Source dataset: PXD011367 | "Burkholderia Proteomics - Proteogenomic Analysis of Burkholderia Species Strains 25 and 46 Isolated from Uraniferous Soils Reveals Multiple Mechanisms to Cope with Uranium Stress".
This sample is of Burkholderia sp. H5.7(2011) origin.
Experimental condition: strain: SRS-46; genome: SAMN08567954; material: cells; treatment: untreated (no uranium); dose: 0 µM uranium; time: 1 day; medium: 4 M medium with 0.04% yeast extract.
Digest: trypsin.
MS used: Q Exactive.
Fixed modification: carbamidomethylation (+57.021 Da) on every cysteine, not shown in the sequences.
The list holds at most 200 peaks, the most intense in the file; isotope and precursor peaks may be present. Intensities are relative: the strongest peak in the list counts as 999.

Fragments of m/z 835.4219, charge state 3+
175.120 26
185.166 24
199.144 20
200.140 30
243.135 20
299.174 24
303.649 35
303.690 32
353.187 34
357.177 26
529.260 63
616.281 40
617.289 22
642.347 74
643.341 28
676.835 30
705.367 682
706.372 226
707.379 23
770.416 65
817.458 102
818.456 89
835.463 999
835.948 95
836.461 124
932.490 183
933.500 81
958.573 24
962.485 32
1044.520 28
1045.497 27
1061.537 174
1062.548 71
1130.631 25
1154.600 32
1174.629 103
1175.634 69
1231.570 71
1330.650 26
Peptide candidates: {"AKDDVIQM[Oxidation]QGEVIENLPNATFR": "secure"}
Formula: C107H174N30O37S
Theoretical neutral mass: 2503.2377 Da
Mass error: +2.5 ppm
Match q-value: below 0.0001
From protein: Translation initiation factor IF-1 (infA, A0A081V0W5)
Location: 2-23
Measured neutral mass: 2503.244 Da
Peak assignments: 175.120 y1, 705.367 y6, 353.187 y6++, 932.490 y8, 1061.537 y9, 1174.629 y10, 200.140 b2, 529.260 b5, 642.347 b6, 770.416 b7, 1045.497 b9, 1231.570 b11, 616.281 b11++, 1330.650 b12, 1044.520 y9-NH3, 243.135 internal IE, 357.177 internal IEN, 706.372 y6 isotope, 707.379 y6 2nd isotope, 933.500 y8 isotope, 1062.548 y9 isotope, 1175.634 y10 isotope